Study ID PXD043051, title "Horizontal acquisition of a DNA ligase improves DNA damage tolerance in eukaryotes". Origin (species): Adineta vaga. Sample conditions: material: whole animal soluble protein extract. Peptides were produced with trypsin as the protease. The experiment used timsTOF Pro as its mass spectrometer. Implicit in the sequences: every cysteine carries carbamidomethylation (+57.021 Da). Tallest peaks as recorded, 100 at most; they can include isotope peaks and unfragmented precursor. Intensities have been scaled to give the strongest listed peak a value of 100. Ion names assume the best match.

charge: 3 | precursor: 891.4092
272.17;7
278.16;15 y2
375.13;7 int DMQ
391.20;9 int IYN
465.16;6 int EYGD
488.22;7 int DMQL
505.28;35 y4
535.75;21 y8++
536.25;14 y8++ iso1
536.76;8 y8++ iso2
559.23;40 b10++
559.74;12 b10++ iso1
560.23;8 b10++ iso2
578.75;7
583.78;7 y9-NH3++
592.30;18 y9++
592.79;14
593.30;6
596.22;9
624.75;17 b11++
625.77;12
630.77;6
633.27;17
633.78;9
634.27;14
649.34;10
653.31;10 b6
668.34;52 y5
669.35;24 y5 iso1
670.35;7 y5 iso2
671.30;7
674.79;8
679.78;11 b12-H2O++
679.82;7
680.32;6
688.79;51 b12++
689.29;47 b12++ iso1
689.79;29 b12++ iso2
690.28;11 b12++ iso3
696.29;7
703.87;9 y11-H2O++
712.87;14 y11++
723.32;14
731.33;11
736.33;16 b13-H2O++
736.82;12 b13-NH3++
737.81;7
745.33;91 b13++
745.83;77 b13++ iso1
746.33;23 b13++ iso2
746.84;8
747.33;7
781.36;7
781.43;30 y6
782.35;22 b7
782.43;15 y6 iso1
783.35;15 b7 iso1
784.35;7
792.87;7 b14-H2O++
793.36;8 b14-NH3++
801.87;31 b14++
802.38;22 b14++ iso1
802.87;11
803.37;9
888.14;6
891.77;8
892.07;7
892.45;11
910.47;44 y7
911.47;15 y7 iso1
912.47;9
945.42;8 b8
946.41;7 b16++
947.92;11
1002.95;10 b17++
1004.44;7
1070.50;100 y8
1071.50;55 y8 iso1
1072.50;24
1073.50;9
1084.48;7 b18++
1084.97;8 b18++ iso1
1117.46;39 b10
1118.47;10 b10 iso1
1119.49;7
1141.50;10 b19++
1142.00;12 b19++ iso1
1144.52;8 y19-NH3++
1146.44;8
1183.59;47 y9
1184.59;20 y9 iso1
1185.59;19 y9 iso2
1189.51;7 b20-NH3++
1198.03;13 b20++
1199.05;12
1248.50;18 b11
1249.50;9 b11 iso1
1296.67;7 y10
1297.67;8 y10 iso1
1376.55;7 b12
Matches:
#1 MVHN(deam)GIEYGDMQLICEIYNIMK, probable
Modified residues: deamidation on N4
Elemental formula: C116H182N28O36S4
Precursor mass error: -3.6 ppm
Matched intensity: 80%
Backbone bonds with an ion: 14 of 21
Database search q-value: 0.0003
Order not fixed by the main ion series: M1-I6, G9-D10, M21-K22